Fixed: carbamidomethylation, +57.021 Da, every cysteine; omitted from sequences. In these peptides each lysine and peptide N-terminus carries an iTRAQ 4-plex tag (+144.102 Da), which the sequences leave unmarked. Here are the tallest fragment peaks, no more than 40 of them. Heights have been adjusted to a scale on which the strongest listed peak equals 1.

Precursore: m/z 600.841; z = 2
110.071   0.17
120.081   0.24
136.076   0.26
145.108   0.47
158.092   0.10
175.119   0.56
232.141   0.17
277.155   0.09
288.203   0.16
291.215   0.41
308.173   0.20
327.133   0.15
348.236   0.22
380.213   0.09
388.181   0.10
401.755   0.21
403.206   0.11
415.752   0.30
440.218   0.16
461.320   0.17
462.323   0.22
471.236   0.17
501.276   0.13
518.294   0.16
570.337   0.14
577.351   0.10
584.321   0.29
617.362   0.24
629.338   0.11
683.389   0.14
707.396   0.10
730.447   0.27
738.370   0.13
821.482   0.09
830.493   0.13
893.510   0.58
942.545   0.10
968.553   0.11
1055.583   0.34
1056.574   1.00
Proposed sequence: YYLVLTER
Estimated confidence: 99%
Not ruled out: none
Formula: C54[13C]3H89N12[15N]O15
Matched intensity: 40%
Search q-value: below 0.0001
Species: Mus musculus
Precursor neutral mass: 1199.667 Da
Order not fixed by the main ion series: L5-E7
Assigned peaks: 893.510 = y7+, 175.119 = y1+, 145.108 = tag ion, 584.321 = b3+, 730.447 = y6+, 136.076 = imm. Y, 617.362 = y5+, 308.173 = b1+, 471.236 = b2+, 518.294 = y4+, 683.389 = b4+, 388.181 = y3-NH3+, 158.092 = y1-NH3+

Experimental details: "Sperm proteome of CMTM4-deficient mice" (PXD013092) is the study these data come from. The specimen is from Mus musculus. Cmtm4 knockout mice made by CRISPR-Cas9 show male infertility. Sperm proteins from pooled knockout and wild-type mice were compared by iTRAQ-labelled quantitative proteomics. Recorded for this sample: material: sperm; itraq mix: Cmtm4 knockout and wild type. Digested with trypsin. The mass spectrometer used for acquisition was Q Exactive.